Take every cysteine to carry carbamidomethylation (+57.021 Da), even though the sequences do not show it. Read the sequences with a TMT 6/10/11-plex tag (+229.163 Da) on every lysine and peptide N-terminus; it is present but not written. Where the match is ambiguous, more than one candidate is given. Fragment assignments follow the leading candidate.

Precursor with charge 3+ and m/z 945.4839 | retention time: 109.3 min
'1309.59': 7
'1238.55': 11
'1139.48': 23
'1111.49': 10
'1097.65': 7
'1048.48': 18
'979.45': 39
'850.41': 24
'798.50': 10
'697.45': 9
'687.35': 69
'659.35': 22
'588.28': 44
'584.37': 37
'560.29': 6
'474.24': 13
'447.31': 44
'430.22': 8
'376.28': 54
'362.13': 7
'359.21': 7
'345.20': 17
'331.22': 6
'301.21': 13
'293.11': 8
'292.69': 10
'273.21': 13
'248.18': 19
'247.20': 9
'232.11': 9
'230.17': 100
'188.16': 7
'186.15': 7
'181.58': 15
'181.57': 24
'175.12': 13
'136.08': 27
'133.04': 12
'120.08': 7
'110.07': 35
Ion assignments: 376.28 y1 +K; 447.31 y2 +A; 584.37 y3 +H; 292.69 y3²⁺; 697.45 y4 +I; 798.50 y5 +T; 1097.65 y8 +GEI; 345.20 b1 +D; 474.24 b2 +E; 588.28 b3 +N; 687.35 b4 +V; 850.41 b5 +Y; 979.45 b6 +E; 1139.48 b7 +C; 1238.55 b8 +V; 1309.59 b9 +A; 560.29 a3; 659.35 a4; 1111.49 a7; 293.11 int. YE; 110.07 imm(H); 133.04 imm(C(cam)); 136.08 imm(Y); 230.17 whole tag
Possible sequences:
1. DENVYECVAQNSVGEITIHAK, 99%
Modifications: only the fixed ones
Calculated mass: 2833.4322 Da
Mass error: -0.8 ppm
Explained intensity: 78%
Bonds covered: 15 of 20
Protein: Receptor-type tyrosine-protein phosphatase S (Ptprs, B0V2N1)
Protein's organism: Mus musculus
Measured neutral mass: 2833.430 Da
Residues the ladder does not order: Q10-V13, G14-I16

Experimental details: The sample is from Mus musculus. Conditions of this sample: strain: C57BL/6J background; material: hippocampus; time: postnatal day 20; extract: total proteome (phospho-enrichment flow-through), high-pH reversed-phase fraction; tmt mix: 5 control and 5 Ndr1/2 double knockout hippocampi; fraction: high-pH fraction 4. The proteins underwent trypsin digestion. The fragmentation method was HCD, and the measurements were made on Orbitrap Eclipse.